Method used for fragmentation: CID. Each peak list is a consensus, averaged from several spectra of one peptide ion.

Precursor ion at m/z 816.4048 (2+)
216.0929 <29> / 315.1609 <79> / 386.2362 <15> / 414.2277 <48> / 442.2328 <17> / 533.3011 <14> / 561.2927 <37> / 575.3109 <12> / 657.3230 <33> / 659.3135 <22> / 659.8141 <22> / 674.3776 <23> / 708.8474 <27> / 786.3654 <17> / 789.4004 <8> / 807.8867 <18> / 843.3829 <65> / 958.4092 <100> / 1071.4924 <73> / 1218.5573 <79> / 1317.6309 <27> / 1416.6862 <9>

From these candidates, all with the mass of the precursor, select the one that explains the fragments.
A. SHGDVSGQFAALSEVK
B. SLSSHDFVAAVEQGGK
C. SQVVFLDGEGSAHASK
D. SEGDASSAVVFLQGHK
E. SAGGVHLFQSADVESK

Choice C (SQVVFLDGEGSAHASK). Tally of matched b and y ions: 0 for A, 0 for B, 17 for C, 0 for D and 3 for E.

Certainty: almost certain
Fragment assignments:
442.2328: y(4)
657.3230: y(7)
786.3654: y(8)
843.3829: y(9)
958.4092: y(10)
1071.4924: y(11)
1218.5573: y(12)
1317.6309: y(13)
659.3135: y(13)^2+
1416.6862: y(14)
708.8474: y(14)^2+
216.0929: b(2)
315.1609: b(3)
414.2277: b(4)
561.2927: b(5)
674.3776: b(6)
789.4004: b(7)
386.2362: a(4)
533.3011: a(5)
807.8867: parent-NH3^2+
659.8141: y(13)^2+ M+1